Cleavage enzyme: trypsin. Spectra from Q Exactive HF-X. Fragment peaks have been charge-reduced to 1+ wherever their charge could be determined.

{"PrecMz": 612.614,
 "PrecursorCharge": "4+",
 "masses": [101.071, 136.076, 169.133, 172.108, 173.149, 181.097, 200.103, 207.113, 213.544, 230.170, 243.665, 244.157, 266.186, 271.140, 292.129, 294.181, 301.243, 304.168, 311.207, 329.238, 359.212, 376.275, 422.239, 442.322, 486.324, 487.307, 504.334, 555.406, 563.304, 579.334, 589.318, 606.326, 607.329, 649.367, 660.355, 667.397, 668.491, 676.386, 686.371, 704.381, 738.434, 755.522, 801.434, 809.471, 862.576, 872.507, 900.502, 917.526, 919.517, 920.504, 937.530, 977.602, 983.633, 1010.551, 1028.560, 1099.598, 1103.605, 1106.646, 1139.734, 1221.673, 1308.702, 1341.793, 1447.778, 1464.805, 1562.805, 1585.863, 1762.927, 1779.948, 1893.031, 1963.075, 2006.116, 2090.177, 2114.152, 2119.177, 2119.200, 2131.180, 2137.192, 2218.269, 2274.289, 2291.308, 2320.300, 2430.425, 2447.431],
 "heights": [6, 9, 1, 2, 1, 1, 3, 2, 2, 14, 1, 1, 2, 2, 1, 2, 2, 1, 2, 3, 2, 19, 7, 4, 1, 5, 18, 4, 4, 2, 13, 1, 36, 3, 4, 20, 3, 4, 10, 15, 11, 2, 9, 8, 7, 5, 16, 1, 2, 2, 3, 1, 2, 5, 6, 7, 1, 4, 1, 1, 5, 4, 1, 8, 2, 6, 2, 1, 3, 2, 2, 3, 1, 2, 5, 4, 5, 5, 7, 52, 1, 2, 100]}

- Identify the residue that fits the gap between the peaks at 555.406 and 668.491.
  Observed difference: 113.085. Matching residue: leucine or isoleucine (L/I). Residue mass: 113.084.

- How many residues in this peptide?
  Residue count: 15.

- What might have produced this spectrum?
  [TMT6plex]-VIILSLDRSDEDK[TMT6plex]EK[TMT6plex]
How sure: very high

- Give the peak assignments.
  230.170 intact tag, 244.157 y2-H2O 2+, 301.243 a1, 329.238 b1, 376.275 y1, 442.322 b2, 487.307 y2-H2O, 555.406 b3, 668.491 b4, 755.522 b5, 862.576 y3, 977.602 y4, 983.633 b7, 1106.646 y5, 1139.734 b8, 1221.673 y6, 1308.702 y7, 1341.793 b10, 1447.778 y8-NH3, 1464.805 y8, 1562.805 y9-NH3, 1585.863 b12, 1762.927 y11-NH3, 1779.948 y11, 1893.031 y12, 2006.116 y13, 2119.200 y14, 2447.431 prec

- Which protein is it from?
  Eukaryotic translation initiation factor 4 gamma 2 (EIF4G2, P78344), residues 585 to 599.

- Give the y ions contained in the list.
  y1, y3, y4, y5, y6, y7, y8, y11, y12, y13 and y14.